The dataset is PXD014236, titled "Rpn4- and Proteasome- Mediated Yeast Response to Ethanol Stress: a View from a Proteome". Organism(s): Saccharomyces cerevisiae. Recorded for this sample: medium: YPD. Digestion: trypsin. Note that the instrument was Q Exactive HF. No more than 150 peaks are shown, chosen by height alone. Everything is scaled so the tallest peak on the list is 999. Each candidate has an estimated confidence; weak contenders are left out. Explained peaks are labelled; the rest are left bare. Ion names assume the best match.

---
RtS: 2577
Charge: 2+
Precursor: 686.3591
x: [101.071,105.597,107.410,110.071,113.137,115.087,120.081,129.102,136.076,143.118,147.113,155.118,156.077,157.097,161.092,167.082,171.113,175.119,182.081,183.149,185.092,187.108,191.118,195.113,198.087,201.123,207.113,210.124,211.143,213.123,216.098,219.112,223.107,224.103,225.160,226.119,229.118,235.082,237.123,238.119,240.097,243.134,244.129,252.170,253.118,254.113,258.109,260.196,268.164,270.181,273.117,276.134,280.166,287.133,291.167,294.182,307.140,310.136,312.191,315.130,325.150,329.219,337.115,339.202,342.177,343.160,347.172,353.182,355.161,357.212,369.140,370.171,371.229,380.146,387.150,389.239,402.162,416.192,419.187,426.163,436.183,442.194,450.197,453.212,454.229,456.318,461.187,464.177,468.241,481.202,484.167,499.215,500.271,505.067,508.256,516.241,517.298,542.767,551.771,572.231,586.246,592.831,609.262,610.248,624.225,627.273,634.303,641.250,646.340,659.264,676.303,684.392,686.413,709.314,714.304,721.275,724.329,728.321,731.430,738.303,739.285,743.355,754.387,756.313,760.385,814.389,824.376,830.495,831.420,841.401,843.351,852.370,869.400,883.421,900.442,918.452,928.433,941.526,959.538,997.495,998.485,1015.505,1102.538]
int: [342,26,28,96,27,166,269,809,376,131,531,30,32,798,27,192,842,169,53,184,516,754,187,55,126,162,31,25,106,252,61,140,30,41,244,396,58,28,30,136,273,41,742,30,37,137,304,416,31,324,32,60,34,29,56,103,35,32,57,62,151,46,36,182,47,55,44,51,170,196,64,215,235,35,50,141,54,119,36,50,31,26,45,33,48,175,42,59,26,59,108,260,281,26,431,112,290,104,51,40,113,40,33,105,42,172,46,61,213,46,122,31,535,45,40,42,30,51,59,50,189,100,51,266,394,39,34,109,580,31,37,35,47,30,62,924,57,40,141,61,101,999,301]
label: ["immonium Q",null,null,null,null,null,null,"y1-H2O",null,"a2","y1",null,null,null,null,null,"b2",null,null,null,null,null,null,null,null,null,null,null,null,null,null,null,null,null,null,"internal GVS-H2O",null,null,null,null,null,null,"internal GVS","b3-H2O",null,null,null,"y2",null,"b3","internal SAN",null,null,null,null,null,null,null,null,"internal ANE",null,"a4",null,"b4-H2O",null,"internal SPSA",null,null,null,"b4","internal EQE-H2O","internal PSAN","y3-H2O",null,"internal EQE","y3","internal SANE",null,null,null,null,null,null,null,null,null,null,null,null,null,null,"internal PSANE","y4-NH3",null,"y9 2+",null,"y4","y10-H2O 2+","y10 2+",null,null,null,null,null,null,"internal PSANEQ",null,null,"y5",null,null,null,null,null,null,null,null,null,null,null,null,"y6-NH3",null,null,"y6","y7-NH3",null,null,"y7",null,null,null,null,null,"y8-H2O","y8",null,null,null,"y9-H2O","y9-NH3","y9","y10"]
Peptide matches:
#1 LGVSPSANEQELK (firm, 99%)
Mods: none
Molecular formula: C58H98N16O22
Calculated monoisotopic mass: 1370.7042 Da
Bond coverage: 11 of 12
Protein match: Protein SIS1 (SIS1, P25294)
Protein's organism: Saccharomyces cerevisiae
Measured neutral mass: 1370.704 Da
Peptide ends: one end was not made by the enzyme